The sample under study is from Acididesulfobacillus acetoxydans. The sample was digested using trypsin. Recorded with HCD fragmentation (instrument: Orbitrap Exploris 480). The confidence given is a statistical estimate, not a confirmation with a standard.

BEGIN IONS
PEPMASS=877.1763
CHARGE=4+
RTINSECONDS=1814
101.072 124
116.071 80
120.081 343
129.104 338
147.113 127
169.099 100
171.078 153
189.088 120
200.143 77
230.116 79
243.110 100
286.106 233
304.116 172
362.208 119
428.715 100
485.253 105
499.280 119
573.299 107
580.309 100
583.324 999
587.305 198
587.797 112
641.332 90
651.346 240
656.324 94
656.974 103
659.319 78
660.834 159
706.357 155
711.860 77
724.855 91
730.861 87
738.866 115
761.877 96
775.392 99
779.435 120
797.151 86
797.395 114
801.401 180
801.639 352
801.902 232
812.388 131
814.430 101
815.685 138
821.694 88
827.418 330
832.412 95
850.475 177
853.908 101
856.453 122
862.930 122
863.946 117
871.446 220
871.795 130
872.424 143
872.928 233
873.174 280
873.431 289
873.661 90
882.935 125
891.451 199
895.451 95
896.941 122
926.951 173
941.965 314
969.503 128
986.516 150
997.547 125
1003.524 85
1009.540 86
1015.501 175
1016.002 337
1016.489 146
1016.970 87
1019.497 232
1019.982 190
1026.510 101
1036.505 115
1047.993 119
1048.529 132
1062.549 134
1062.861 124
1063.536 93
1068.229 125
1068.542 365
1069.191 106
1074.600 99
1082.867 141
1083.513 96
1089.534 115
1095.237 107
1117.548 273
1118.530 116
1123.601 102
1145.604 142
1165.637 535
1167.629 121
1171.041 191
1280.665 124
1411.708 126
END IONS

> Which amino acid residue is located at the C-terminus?
K (lysine).

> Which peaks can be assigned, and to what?
147.113,y_1 +K
362.208,y_3 +SQ
580.309,y_5 +AF
651.346,y_6 +A
779.435,y_7 +K
850.475,y_8 +A
997.547,y_9 +F
499.280,y_9(2+)
1165.637,y_11 +PA
583.324,y_11(2+)
1280.665,y_12 +D
1411.708,y_13 +M
706.357,y_13(2+)
827.418,y_15(2+) +NQ
891.451,y_16(2+) +Q
941.965,y_17(2+) +T
1015.501,y_18(2+) +F
1117.548,y_20(2+) +GF
801.401,y_30(4+)
189.088,b_2 +ST
304.116,b_3 +D
738.866,b_15(2+)
812.388,b_16(2+) +F
926.951,b_18(2+) +TQ
1047.993,b_20(2+) +NQ
1171.041,b_22(2+) +MD
129.104,y_1-H2O
761.877,y_14-NH3(2+)
882.935,y_16-NH3(2+)
171.078,b_2-H2O
286.106,b_3-H2O
656.324,b_14-H2O(2+)
853.908,b_17-H2O(2+)
872.928,prec-NH3(4+)
169.099,int(PA)
230.116,int(TQ)
243.110,int(QN)
101.072,imm. Q
120.081,imm. F
873.174,prec-NH3(4+) 13C
873.431,prec-NH3(4+) 13C2
1016.002,y_18(2+) 13C

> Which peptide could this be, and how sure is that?
1. STDPGSKDKGGELGFFTQNQMDPAFAKAAFSQK 99%